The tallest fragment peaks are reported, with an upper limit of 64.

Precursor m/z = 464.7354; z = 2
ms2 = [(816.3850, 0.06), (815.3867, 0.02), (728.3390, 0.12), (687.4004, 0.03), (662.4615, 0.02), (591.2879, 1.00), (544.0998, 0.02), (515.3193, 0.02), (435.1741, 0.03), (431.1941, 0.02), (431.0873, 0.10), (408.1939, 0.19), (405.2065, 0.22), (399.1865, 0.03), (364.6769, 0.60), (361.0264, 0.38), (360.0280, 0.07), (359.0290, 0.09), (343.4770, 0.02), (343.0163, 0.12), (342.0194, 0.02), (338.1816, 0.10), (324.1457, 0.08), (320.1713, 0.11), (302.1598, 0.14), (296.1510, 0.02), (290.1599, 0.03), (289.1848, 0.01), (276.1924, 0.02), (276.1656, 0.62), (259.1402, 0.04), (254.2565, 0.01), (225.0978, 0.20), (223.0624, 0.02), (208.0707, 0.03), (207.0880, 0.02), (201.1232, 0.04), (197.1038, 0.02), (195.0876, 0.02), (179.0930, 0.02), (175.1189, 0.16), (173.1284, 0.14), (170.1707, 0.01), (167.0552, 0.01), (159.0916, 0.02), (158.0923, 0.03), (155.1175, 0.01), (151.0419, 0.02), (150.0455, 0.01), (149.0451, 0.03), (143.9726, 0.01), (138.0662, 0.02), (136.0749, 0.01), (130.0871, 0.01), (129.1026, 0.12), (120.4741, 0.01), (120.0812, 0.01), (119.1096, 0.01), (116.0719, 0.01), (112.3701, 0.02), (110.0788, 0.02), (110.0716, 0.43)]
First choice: LSHWETR (confident)
Elemental formula: C41H61N13O12 | Calculated mass: 927.4563 Da | Precursor mass error: -0.0 ppm | From protein: Transport and Golgi organization protein 2 homolog (TANGO2, Q6ICL3) | Position in protein: 262-268 | Protein's organism: Homo sapiens | Order not shown by the fragments: none
Peak assignments: 591.2879 is y4, 276.1656 is y2, 364.6769 is y5²⁺, 110.0716 is H immonium, 405.2065 is y3, 225.0978 is internal-SH, 408.1939 is y6²⁺, 175.1189 is y1, 173.1284 is a2, 728.3390 is y5, 320.1713 is b3-H2O, 338.1816 is b3, 324.1457 is internal-HW, 201.1232 is b2, 259.1402 is y2-NH3, 399.1865 is y6-H2O²⁺, 158.0923 is y1-NH3, 296.1510 is y4²⁺, 159.0916 is W immonium, 815.3867 is y6, 197.1038 is internal-SH-CO, 207.0880 is internal-SH-H2O

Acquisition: This sample is of Homo sapiens origin. Dissociation method: HCD.